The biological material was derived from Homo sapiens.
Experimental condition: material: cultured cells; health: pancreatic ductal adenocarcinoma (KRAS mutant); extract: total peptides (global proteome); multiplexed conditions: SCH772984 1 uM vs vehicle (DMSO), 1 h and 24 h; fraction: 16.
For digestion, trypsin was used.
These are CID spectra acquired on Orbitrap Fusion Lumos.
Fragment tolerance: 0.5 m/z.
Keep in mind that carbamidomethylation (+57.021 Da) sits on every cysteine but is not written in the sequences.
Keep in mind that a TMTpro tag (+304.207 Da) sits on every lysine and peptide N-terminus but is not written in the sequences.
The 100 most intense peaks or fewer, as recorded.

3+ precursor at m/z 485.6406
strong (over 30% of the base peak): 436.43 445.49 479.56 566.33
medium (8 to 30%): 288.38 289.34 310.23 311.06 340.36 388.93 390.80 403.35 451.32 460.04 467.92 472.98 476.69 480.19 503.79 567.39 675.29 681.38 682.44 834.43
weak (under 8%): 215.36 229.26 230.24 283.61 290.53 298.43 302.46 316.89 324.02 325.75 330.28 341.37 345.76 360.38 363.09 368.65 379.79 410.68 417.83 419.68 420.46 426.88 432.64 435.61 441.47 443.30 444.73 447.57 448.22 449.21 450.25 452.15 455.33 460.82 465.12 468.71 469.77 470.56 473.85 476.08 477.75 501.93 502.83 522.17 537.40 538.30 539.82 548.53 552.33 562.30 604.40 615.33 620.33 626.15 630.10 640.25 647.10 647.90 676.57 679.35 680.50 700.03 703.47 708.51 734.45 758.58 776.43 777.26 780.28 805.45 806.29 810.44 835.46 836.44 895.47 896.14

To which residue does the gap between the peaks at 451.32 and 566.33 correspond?
The separation is 115.01, consistent with aspartate (D) at residue mass 115.03.

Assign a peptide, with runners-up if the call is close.
SGILTLDK
Conf.: near certain

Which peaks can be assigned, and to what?
y3^2 = 340.36 | b5^2 = 388.93 | y4^2 = 390.80 | b6-18^2 = 436.43 | b6^2 = 445.49 | y1 = 451.32 | y1+i = 452.15 | precursor-18^3 = 479.56 | y6^2 = 503.79 | b3 = 562.30 | y2 = 566.33 | y2+i = 567.39 | b4 = 675.29 | y3 = 679.35 | b5 = 776.43 | b5+i = 777.26

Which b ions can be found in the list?
b3, b4, b5 and b6.

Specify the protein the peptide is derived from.
Protein strawberry notch homolog 1 (SBNO1, A3KN83), residues 1091 to 1098.